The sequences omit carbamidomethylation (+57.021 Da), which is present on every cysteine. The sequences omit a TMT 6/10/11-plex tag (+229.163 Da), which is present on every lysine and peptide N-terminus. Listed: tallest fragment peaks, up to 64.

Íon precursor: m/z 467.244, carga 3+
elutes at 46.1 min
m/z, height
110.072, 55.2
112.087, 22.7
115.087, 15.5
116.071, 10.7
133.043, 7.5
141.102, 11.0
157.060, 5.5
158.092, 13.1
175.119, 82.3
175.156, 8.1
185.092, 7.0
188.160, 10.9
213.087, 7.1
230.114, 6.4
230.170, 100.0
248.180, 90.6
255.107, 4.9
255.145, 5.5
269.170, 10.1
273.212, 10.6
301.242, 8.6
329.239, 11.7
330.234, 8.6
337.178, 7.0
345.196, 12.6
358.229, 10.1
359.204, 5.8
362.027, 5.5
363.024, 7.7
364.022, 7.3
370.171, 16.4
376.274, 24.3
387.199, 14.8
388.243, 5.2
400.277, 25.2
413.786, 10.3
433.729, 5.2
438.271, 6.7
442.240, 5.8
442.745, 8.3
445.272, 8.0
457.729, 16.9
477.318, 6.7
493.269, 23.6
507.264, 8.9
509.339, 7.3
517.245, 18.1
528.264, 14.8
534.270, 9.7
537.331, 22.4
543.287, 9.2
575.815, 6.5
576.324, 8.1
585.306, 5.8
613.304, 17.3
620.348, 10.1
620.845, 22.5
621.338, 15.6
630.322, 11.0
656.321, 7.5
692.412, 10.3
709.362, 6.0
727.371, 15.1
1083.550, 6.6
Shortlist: {"DGDRPSGVPDR": "firm, 99%"}
Mods: only the fixed ones
Molecular formula: C54[13C]4H95N18[15N]O21
Matched intensity: 41%
Bonds covered: 8 of 10
Peptide ends: one end was not made by the enzyme
Residues the ladder does not order: G2-D3, P9-D10
Peak labels:
230.170  cleaved tag
175.119  y1
112.087  imm. R-17
517.245  b3
613.304  b10^2
457.729  b7^2
370.171  y3-17
727.371  y7
387.199  y3
528.264  y10^2
158.092  y1-17
345.196  b1
630.322  y6
543.287  y5
507.264  b8^2
656.321  b4-17
337.178  b4^2
709.362  y7-18
442.240  y8^2
433.729  y8-17^2

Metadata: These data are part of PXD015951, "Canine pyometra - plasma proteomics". Source organism: Canis lupus familiaris. Plasma proteome profiles of dogs with pyometra, a uterine inflammatory disease from secondary bacterial infection, were compared with clinically healthy dogs. Six healthy and six affected bitches were analysed with TMT sixplex labelling, with a pooled internal standard in each set. Experimental condition: material: blood plasma. The digest was prepared with trypsin. Source instrument: Q Exactive Plus.